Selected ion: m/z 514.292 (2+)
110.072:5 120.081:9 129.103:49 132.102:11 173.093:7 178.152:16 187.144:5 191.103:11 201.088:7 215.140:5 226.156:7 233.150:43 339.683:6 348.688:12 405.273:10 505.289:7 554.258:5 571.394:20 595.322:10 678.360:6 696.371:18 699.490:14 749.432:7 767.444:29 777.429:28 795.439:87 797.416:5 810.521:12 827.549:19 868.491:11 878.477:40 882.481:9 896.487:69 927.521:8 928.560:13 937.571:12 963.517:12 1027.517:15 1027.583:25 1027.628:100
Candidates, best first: {"KLSHETVTI": "almost certain"}
Mods: none | Molecular formula: C45H78N12O15 | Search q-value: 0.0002 | Source protein: Small nuclear ribonucleoprotein Sm D1 (SNRPD1, P62314) | Residues: 9-17 | Order not fixed by the main ion series: K1-E5
Ion assignments: 132.10 is y1+, 233.15 is y2+, 595.32 is b5+, 696.37 is b6+, 348.69 is b6++, 795.44 is b7+, 896.49 is b8+, 215.14 is y2-H2O+, 678.36 is b6-H2O+, 339.68 is b6-H2O++, 777.43 is b7-H2O+, 878.48 is b8-H2O+, 767.44 is a7+, 868.49 is a8+, 505.29 is precursor-H2O++, 1027.58 is precursor+, 110.07 is Imm-H

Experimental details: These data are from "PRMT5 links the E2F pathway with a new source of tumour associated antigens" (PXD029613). Organism: Homo sapiens. The sample: strain: HCT116; material: colon cancer cells. The peptides were measured without protease digestion. Spectrometer: Orbitrap Fusion Lumos.